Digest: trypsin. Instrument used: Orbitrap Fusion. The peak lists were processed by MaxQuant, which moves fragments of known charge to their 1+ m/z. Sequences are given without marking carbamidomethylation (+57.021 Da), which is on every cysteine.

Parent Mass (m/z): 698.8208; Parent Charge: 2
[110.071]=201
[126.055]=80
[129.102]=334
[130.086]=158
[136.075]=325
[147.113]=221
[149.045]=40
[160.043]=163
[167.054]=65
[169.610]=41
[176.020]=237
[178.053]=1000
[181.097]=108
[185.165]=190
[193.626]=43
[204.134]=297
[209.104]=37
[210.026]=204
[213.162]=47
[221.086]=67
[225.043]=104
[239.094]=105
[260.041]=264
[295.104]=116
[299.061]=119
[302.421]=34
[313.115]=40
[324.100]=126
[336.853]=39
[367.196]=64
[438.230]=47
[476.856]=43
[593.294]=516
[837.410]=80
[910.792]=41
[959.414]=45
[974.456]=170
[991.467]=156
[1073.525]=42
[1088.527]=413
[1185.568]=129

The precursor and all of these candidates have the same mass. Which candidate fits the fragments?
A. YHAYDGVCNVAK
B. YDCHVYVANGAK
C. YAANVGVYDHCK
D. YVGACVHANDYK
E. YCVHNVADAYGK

Answer E: YCVHNVADAYGK. Count the b and y ions that match: 1 for A, 1 for B, 1 for C, 1 for D and 9 for E.

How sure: 99%
Interpreted peaks: y1+ +K (147.113), y2+ +G (204.134), y3+ +Y (367.196), y4+ +A (438.230), y8+ (837.410), y9+ +H (974.456), y10+ +V (1073.525), b2+ +YC (324.100), b8+ (959.414), y1-H2O+ (129.102), y1-NH3+ (130.086), imm. H (110.071), imm. Y (136.075)